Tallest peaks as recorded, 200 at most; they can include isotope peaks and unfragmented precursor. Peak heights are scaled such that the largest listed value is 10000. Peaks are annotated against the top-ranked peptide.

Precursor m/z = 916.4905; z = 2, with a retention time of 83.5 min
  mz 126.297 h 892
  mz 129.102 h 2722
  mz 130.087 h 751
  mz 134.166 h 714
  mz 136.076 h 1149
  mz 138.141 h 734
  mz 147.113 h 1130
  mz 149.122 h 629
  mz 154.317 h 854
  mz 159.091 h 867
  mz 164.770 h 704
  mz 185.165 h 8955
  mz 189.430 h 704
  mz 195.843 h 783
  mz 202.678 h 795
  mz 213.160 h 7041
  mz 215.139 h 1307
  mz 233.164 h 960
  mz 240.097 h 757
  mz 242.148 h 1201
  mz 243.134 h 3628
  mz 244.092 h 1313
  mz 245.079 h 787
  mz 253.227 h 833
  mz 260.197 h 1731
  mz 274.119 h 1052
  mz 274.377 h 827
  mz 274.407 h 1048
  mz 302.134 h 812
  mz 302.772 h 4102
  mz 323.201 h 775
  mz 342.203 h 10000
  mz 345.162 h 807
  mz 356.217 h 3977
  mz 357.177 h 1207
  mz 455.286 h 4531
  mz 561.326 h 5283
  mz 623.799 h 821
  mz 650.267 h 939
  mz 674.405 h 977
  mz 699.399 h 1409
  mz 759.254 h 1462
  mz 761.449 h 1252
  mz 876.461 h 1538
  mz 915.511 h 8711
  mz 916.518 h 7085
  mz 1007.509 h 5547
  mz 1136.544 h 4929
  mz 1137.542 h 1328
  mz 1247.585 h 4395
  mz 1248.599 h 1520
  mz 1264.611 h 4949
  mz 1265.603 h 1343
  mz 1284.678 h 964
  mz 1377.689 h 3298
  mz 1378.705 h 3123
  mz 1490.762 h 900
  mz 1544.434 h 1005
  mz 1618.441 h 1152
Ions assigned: y(1) +K = 147.113, y(2) +L = 260.197, y(5) +TAE = 561.326, y(6) +I = 674.405, y(7) +S = 761.449, y(8) +D = 876.461, y(9) +M = 1007.509, y(10) +E = 1136.544, y(11) +Q = 1264.611, y(12) +L = 1377.689, y(13) +L = 1490.762, b(2) +VI = 213.160, b(3) +E = 342.203, b(4) +L = 455.286, y(1)-H2O = 129.102, y(1)-NH3 = 130.087, y(11)-NH3 = 1247.585, y(11)-H2O²⁺ = 623.799, a(2) = 185.165, internal-IT = 215.139, internal-LQ = 242.148, internal-IE = 243.134, internal-TAE = 302.134, internal-IEL = 356.217, y(10) iso1 = 1137.542, y(11)-NH3 iso1 = 1248.599, y(12) iso1 = 1378.705
Candidates:
#1 VIELLQEMDSITAELK 0.99
Modifications: none | Mass error: +0.9 ppm | Matched intensity: 65% | Bond coverage: 12 of 15 | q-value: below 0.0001 | From protein: Stretchin-Mlck, isoform U (Strn-Mlck, A0A0B4KG35) | Protein positions: 2129-2144 | Protein's organism: Drosophila melanogaster

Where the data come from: The sample material stems from Drosophila melanogaster. Experimental condition: material: flight muscle. Enzyme used for proteolysis: trypsin. For these measurements the instrument was Q Exactive HF and fragmentation was done by HCD.